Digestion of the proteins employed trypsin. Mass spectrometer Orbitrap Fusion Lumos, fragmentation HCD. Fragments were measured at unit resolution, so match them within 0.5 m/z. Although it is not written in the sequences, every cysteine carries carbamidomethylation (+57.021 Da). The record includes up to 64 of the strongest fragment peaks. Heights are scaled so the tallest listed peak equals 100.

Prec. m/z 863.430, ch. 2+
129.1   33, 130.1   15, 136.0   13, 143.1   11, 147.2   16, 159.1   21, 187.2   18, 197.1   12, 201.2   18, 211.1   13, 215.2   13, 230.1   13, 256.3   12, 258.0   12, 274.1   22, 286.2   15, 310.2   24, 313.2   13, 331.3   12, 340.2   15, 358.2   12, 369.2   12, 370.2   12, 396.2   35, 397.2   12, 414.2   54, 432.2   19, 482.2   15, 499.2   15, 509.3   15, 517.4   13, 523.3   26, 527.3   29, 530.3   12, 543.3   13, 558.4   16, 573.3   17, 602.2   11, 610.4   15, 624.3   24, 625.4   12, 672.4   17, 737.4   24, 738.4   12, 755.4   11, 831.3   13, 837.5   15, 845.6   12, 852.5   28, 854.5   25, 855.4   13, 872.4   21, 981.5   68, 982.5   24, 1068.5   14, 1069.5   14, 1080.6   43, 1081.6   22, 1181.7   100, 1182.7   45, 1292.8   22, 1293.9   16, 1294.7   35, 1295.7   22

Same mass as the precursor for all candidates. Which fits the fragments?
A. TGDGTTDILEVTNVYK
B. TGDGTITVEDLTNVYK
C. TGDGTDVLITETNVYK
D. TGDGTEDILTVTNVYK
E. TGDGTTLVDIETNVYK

Choose B, TGDGTITVEDLTNVYK. Matched b and y fragment ions: 10 for A, 14 for B, 12 for C, 9 for D and 11 for E.

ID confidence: 0.99
Assignments: 147.2 y1, 310.2 y2, 523.3 y4, 624.3 y5, 737.4 y6, 852.5 y7, 981.5 y8, 1080.6 y9, 1181.7 y10, 1294.7 y11, 159.1 b2, 274.1 b3, 331.3 b4, 432.2 b5, 129.1 y1-H2O, 313.2 b4-H2O, 414.2 b5-H2O, 527.3 b6-H2O, 854.5 p-H2O 2+, 136.0 imm. Y, 625.4 y5 13C, 738.4 y6 13C, 982.5 y8 13C, 1081.6 y9 13C, 1182.7 y10 13C, 1295.7 y11 13C